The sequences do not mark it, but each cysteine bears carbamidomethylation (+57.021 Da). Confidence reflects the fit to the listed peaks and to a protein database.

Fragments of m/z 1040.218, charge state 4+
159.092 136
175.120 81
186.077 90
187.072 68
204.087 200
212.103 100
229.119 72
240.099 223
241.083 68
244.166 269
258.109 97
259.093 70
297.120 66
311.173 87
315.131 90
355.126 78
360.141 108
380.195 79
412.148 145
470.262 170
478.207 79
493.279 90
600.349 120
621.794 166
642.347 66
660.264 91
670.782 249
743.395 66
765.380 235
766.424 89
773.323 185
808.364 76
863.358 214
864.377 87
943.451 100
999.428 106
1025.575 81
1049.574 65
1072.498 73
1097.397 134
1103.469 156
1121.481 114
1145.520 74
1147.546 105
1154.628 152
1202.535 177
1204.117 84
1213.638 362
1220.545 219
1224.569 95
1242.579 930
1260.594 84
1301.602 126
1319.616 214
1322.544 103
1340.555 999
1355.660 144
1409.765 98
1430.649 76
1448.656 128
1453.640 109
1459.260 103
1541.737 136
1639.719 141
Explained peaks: nothing assigned
Rank 1: no confident match
Observed mass: 4156.843 Da

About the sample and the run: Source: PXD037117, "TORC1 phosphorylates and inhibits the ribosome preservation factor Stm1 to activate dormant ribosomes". Species listed for the study: Saccharomyces cerevisiae and Homo sapiens. Sample conditions: extract: phosphopeptides (Fe(III)-IMAC enrichment). Spectra were acquired on Orbitrap Fusion Lumos.